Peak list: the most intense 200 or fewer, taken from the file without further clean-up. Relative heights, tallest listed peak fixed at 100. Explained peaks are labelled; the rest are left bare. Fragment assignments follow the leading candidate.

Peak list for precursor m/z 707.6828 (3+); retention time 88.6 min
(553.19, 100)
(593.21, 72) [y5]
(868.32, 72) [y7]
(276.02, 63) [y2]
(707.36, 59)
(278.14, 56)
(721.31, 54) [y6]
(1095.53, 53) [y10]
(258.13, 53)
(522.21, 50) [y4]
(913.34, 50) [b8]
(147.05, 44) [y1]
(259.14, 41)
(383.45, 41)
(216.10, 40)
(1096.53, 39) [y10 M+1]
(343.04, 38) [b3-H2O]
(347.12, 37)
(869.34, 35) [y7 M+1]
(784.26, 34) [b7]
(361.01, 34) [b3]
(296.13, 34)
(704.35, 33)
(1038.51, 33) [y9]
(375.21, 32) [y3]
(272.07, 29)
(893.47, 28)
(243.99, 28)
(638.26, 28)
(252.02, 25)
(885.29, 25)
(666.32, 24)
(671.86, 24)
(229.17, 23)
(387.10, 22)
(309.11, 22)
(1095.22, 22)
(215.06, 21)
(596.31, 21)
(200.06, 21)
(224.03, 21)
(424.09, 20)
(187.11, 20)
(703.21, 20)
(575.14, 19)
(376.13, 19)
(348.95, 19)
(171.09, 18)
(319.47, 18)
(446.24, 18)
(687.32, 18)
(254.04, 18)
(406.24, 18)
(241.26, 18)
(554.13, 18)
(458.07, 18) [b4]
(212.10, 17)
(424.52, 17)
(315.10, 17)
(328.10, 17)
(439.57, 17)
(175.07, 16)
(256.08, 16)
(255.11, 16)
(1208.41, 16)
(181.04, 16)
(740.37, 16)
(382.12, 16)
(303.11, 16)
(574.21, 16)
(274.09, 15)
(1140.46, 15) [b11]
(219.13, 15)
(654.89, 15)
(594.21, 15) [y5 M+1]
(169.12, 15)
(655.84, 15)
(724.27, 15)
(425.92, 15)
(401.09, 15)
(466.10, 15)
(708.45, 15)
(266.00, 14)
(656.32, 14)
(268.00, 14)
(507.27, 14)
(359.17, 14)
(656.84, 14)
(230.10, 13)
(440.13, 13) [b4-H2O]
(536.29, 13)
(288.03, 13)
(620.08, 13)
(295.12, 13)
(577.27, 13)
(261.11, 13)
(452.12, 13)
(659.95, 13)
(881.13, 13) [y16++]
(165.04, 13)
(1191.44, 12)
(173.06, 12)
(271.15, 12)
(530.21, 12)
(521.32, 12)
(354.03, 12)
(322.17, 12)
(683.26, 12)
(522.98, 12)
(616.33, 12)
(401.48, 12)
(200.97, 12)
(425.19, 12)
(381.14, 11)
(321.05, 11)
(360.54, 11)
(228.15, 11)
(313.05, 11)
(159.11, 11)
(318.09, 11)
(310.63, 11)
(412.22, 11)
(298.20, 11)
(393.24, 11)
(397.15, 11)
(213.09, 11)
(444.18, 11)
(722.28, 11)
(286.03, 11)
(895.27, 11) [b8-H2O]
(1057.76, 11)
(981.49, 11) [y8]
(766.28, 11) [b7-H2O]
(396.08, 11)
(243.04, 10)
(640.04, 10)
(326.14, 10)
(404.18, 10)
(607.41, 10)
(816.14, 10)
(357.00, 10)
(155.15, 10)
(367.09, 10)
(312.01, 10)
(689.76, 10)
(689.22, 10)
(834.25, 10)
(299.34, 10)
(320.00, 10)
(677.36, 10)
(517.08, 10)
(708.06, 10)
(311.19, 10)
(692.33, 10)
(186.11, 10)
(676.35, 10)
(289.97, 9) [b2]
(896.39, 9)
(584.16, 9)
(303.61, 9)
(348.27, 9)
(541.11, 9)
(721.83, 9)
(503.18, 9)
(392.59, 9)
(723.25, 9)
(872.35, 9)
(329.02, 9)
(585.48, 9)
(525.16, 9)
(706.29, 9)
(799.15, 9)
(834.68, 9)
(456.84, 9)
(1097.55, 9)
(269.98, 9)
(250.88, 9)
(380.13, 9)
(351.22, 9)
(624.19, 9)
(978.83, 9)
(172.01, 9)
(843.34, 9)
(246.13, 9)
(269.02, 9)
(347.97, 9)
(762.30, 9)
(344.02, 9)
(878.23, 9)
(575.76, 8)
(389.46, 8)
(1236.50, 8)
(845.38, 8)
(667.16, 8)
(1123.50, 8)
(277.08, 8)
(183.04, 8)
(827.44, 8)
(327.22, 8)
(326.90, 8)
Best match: EC[Carbamidomethyl]APPTQELGGLFQAFVEK (99%)
Formula: C95H145N23O30S
Precursor error: +0.8 ppm
Intensity explained: 23%

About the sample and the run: The protease used was trypsin. Fragmentation used: HCD. Fragment tolerance: 0.5 m/z.